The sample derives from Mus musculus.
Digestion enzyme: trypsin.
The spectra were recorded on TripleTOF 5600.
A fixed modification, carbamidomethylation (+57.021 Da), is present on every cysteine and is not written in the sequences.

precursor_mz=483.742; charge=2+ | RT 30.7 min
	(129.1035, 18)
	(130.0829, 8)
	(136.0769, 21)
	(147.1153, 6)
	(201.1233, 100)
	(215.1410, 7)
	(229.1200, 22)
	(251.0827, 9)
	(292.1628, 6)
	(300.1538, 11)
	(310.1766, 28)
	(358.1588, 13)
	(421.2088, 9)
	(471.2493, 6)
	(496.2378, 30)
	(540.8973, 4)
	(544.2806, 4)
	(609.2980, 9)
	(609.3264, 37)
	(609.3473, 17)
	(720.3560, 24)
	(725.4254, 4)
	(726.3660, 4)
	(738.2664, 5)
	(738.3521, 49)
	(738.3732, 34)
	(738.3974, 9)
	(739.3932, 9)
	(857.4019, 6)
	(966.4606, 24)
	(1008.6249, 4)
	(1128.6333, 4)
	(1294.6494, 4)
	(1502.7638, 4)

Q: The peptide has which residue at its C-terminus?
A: K = lysine.

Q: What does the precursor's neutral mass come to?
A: 965.469 Da, where the mass equals 2 times (m/z − 1.00728).

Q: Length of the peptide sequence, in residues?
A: It contains 8 residues.

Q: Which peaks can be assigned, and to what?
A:
| m/z | ion |
|---|---|
| 147.12 | y1 |
| 310.18 | y2 |
| 496.24 | y4 |
| 609.33 | y5 |
| 738.37 | y6 |
| 229.12 | b2 |
| 358.16 | b3 |
| 471.25 | b4 |
| 129.10 | y1-H2O |
| 421.21 | y3-H2O |
| 720.36 | y6-H2O |
| 201.12 | a2 |
| 136.08 | imm. Y |

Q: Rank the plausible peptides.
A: DLEIGEYK - 0.99